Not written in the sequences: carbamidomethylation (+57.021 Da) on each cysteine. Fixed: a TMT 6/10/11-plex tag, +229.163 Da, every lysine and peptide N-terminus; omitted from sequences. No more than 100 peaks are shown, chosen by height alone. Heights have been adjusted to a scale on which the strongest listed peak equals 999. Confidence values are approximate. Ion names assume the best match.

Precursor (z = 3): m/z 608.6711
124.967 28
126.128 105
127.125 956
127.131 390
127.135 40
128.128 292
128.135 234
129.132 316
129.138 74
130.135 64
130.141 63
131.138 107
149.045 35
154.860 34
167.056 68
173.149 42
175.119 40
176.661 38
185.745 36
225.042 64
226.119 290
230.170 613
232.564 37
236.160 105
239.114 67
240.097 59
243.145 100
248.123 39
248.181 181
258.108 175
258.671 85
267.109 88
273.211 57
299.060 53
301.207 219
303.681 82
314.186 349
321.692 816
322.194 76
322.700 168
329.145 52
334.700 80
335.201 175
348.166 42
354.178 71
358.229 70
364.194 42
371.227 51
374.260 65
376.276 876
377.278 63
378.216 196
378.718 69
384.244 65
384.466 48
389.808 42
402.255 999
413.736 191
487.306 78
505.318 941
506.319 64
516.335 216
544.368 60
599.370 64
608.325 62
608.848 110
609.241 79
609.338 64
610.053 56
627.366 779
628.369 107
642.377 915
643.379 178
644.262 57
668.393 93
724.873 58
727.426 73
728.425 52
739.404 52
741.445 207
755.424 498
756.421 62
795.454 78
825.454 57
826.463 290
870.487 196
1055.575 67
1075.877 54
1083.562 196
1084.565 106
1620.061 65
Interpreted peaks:
| m/z | ion |
|---|---|
| 402.255 | b2 |
| 127.125 | reporter |
| 505.318 | y2 |
| 642.377 | y3 |
| 376.276 | y1 |
| 321.692 | y3 2+ |
| 627.366 | b4 |
| 230.170 | tag ion |
| 755.424 | b5 |
| 127.131 | reporter |
| 129.132 | reporter |
| 128.128 | reporter |
| 226.119 | int PQ |
| 826.463 | b6 |
| 128.135 | reporter |
| 301.207 | b1 |
| 741.445 | y4 |
| 870.487 | y5 |
| 1083.562 | b8 |
| 643.379 | y3 isotope |
| 258.108 | int QE |
| 131.138 | reporter |
| 628.369 | b4 isotope |
| 1084.565 | b8 isotope |
| 126.128 | reporter |
| 267.109 | int HE |
| 487.306 | y2-H2O |
| 322.194 | y3 2+ isotope |
| 129.138 | reporter |
| 727.426 | a5 |
| 354.178 | int PQQ |
| 239.114 | int HE-CO |
| 384.244 | b2-H2O |
| 374.260 | a2 |
| 130.135 | reporter |
| 599.370 | a4 |
| 506.319 | y2 isotope |
| 377.278 | y1 isotope |
| 130.141 | reporter |
| 756.421 | b5 isotope |
| 240.097 | int QE-H2O |
| 724.873 | b11 2+ |
| 273.211 | a1 |
| 728.425 | a5 isotope |
| 329.145 | int AQE |
| 371.227 | y4 2+ |
| 127.135 | reporter |
Potential peptides:
  ATPQQAQEVHEK | 99%
Modified residues: only the fixed ones
Calculated monoisotopic mass: 1822.9943 Da
Precursor mass error: -1.6 ppm
Explained intensity: 77%
Taxon: Homo sapiens
Measured neutral mass: 1822.991 Da
Termini: one end was not made by the enzyme
Order not fixed by the main ion series: P3-Q4

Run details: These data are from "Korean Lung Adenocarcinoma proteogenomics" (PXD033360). Taxon: Homo sapiens. Sample conditions: material: lung tissue; clinical group: never-smoker lung adenocarcinoma without EGFR or ALK alteration; extract: tryptic peptides, high-pH reversed-phase fraction, global proteome; fraction: 24. The protein sample was treated with trypsin for digestion. Mass spectrometer: Q Exactive. Fragmentation method: HCD.